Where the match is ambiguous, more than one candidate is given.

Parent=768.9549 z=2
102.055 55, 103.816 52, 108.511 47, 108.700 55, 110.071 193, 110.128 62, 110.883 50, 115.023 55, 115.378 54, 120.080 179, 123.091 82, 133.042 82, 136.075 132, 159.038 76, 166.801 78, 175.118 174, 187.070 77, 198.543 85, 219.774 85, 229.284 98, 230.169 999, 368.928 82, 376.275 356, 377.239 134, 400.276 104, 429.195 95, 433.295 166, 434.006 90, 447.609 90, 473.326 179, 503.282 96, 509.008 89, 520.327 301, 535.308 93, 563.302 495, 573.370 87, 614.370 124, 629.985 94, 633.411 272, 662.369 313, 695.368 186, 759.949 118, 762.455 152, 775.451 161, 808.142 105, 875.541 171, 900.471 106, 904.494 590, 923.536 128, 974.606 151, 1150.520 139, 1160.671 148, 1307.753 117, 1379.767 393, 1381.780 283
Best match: (tmt)-FGEVLEISGK(tmt), probability 99%
Share of listed intensity explained: 55% | Bond coverage: 8 of 9 | Protein: Phosducin-like protein 3 (PDCL3, A0ABI7W2U5) | Protein positions: 92-101 | Organism: Felis catus
Identified fragments:
E immonium	102.055
F immonium	120.080
int. GE	187.070
whole tag	230.169
y1+	376.275
b1+	377.239
y2+	433.295
y3+	520.327
a3+	535.308
b3+	563.302
y4+	633.411
b4+	662.369
p-H2O++	759.949
y5+	762.455
b5+	775.451
y6+	875.541
b6+	904.494
y7+	974.606
y9+	1160.671

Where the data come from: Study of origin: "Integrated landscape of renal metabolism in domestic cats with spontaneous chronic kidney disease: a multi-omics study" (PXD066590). This sample is of Felis catus origin. The sample: material: kidney cortex. The protein sample was treated with trypsin for digestion. Spectra were acquired on Orbitrap Fusion Lumos.